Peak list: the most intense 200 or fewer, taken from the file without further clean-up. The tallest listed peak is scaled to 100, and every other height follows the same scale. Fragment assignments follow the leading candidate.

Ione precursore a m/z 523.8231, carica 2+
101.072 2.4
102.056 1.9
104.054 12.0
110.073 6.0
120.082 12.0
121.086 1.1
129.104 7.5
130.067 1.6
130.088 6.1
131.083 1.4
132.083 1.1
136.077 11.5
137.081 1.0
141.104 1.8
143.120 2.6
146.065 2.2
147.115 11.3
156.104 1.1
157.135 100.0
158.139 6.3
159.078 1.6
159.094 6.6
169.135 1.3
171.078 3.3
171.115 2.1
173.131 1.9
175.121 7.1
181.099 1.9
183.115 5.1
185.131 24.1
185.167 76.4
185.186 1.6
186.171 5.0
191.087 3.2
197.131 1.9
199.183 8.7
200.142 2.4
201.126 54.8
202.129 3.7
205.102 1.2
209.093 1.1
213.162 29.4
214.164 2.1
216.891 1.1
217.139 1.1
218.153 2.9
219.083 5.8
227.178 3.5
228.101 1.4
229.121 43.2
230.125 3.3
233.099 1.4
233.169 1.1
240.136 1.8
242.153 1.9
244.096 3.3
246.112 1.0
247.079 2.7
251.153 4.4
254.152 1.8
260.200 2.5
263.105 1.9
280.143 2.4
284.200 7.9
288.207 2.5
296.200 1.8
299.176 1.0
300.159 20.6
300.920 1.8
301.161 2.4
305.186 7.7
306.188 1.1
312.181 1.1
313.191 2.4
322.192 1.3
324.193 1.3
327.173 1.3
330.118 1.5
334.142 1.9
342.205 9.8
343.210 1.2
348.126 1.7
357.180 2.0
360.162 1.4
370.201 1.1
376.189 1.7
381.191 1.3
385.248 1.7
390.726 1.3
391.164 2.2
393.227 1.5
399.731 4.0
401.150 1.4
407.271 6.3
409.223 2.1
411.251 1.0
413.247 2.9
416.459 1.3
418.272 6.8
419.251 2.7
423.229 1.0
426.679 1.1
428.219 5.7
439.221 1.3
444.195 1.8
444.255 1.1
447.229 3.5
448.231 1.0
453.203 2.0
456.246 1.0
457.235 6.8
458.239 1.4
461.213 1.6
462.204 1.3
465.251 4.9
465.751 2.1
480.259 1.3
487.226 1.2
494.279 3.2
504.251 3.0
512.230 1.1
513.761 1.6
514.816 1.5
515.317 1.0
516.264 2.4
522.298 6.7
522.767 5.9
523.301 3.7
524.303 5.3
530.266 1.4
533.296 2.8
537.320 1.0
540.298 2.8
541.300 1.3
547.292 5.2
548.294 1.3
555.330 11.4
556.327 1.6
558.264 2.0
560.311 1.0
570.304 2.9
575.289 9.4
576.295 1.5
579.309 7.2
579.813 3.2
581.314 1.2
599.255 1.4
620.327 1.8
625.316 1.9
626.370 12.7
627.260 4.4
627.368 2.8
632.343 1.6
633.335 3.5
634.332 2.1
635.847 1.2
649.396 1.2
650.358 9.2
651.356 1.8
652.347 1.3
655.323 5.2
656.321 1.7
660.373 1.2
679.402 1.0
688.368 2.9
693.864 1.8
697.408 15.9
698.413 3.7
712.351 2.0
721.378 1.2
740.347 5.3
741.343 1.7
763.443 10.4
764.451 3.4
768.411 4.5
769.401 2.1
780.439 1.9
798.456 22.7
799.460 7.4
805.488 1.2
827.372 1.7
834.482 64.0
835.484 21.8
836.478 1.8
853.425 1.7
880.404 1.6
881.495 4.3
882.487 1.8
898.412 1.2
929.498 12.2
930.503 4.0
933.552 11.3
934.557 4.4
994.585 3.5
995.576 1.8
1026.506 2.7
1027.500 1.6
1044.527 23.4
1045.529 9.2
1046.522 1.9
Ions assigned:
185.167	a2
834.482	y7
213.162	b2
835.484	y7+i
120.082	immonium F
147.115	y1
933.552	y8
763.443	y6
650.358	y5
284.200	b3
129.104	y1-H2O
407.271	y3
130.088	y1-NH3
428.219	internal-ALQD
186.171	a2+i
934.557	y8+i
633.335	y5-NH3
764.451	y6+i
504.251	internal-LQDF
260.200	y2
313.191	internal-ALQ
101.072	immonium Q
391.164	internal-QDF
214.164	b2+i
357.180	internal-LQD
651.356	y5+i
376.189	internal-DFI
632.343	y5-H2O
514.816	parent-H2O²⁺
121.086	immonium F+i
515.317	parent-H2O²⁺+i
Top candidate: IVALQDFIK (0.99)
Modifications: none
Chemical formula: C50H83N11O13
Calculated monoisotopic mass: 1045.6172 Da
Mass error: +13.8 ppm
Intensity explained: 29%
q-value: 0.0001
Protein: Amino acid biosynthesis protein (KII88_07780, A0AB35G0N8)
Taxon: Leuconostoc gelidum
Likely co-fragmented peptide: AIDLLDMTAAHLSAK (3+), giving b2 185.131, y2 218.153, b3 300.159, y3 305.186, b4 413.247, y4 418.272, y5 555.330, y6 626.370, y7 697.408, y8 798.456, y9 929.498, y10 1044.527

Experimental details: Recorded for this sample: material: bacterial cells; medium: meat simulation medium; time: exponential growth phase. The peptides result from digestion with trypsin. Spectra from Q Exactive HF-X, fragmentation method HCD.